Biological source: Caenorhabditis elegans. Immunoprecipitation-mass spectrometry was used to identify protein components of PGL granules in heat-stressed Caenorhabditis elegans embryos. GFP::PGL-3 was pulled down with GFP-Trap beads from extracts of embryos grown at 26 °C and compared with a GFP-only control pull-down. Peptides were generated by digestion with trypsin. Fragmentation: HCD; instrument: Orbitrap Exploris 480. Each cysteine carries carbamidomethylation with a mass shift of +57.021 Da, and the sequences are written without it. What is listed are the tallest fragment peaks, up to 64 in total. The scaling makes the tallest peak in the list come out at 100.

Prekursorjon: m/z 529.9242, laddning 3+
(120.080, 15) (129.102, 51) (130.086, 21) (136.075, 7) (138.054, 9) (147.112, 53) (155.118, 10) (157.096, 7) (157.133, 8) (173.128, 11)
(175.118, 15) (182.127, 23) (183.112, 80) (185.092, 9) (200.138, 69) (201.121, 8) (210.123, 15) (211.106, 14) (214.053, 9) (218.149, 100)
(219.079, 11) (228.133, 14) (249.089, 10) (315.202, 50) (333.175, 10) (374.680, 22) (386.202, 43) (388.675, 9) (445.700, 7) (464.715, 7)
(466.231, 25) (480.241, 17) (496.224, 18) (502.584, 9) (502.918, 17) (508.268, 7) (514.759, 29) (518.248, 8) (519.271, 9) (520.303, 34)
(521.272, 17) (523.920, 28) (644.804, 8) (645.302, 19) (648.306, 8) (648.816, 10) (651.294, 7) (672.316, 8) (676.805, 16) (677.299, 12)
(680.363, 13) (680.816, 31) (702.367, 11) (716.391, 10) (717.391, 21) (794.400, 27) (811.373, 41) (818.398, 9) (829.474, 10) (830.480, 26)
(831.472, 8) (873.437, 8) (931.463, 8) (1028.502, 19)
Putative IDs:
#1 QVAM(ox)NPHNTVFDAK (confidence 99%)
Mods: oxidation on M4
Formula: C68H106N20O22S
Matched intensity: 53%
Bonds covered: 10 of 13
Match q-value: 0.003
Protein match: Heat shock protein hsp-1 (hsp-1, P09446)
Protein positions: 58-71
Termini: one end was not made by the enzyme
Order not fixed by the main ion series: Q1-V2, M4-N5, T9-V10
Marked peaks:
120.080 immonium F
129.102 y1-H2O
130.086 y1-NH3
147.112 y1
200.138 a2
201.121 y2-NH3
210.123 b2-H2O
211.106 b2-NH3
218.149 y2
219.079 AM(ox) internal
228.133 b2
333.175 y3
388.675 b7-H2O++
445.700 b8-H2O++
466.231 y8++
480.241 y4
496.224 b9-H2O++
514.759 y9++
523.920 precursor-H2O+++
645.302 y11++
648.816 y12-CH4SO++
676.805 b12-H2O++
677.299 b12-NH3++
680.363 y6
680.816 y12++
794.400 y7
931.463 y8
1028.502 y9